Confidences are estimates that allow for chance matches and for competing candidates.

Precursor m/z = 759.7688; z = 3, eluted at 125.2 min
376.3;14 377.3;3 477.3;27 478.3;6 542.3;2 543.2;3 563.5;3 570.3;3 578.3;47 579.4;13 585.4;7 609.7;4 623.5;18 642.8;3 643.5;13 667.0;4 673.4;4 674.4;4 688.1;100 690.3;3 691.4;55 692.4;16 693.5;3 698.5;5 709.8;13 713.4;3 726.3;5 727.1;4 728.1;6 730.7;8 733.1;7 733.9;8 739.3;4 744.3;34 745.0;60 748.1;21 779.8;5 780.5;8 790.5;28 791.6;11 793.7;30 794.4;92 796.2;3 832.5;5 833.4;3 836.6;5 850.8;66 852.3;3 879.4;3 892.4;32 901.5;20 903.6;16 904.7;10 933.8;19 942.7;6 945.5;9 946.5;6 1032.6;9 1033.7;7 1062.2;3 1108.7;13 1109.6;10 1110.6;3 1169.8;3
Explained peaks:
y1: 376.3
y2: 477.3
y3: 578.3
y4: 691.4
y5: 790.5
y6: 903.6
y7: 1032.6
y8: 1169.8
y8²⁺: 585.4
y9²⁺: 667.0
b3: 570.3
b5: 832.5
b6: 945.5
b7: 1108.7
b8²⁺: 623.5
b9²⁺: 688.1
b10²⁺: 744.3
b12²⁺: 850.8
b13²⁺: 901.5
y4-H2O: 673.4
a3: 542.3
y1 iso1: 377.3
y2 iso1: 478.3
y3 iso1: 579.4
y4 iso1: 692.4
y5 iso1: 791.6
b5 iso1: 833.4
y6 iso1: 904.7
b6 iso1: 946.5
y7 iso1: 1033.7
b7 iso1: 1109.6
Candidate: (tmt)-NPEYVLYHELVLTTK(tmt) - near certain
Elemental formula: C101[13C]8H171N21[15N]2O29
Monoisotopic mass: 2276.2822 Da
Backbone bonds with an ion: 11 of 14
Measured neutral mass: 2276.285 Da
Residues the ladder does not order: N1-E3, Y4-V5

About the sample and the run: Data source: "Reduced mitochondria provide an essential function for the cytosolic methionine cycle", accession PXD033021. Sampled organism(s): Paratrimastix pyriformis. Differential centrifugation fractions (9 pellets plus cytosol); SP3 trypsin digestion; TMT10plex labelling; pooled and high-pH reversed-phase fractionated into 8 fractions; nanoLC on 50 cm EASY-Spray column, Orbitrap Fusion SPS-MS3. Digestion: trypsin. Instrument: Orbitrap Fusion, CID. Expect fragment mass errors of up to 0.5 m/z.